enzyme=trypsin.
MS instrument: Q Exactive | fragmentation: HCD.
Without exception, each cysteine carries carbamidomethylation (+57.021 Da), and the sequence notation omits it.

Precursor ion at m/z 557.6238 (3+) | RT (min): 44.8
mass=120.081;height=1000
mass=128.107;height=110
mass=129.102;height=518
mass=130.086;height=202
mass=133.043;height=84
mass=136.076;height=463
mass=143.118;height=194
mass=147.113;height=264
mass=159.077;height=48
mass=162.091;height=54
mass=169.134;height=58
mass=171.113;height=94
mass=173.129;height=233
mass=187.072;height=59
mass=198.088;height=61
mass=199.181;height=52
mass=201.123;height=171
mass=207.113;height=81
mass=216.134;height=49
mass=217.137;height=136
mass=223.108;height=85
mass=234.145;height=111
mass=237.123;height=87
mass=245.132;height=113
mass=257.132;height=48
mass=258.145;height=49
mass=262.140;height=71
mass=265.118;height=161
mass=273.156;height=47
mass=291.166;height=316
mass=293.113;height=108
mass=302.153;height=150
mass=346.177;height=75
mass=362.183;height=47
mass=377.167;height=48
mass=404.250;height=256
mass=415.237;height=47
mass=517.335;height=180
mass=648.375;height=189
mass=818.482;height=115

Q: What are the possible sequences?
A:
* VTYECSLGLMLLGSK [0.99]

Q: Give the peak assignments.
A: y1-18 129.102, imm. Y 136.076, y3 291.166, y1 147.113, y4 404.250, a2 173.129, y1-17 130.086, int. LG-28 143.118, y6 648.375, y5 517.335, b2 201.123, int. TY 265.118, int. GLM 302.153, int. LM-28 217.137, y8 818.482, int. LM 245.132, y2 234.145, int. YE 293.113, int. LG 171.113, int. TY-28 237.123, imm. C(cam) 133.043, b3-18 346.177, y2-18 216.134, int. SLG 258.145, int. LGLM 415.237, y3-18 273.156

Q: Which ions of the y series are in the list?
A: y1, y2, y3, y4, y5, y6 and y8.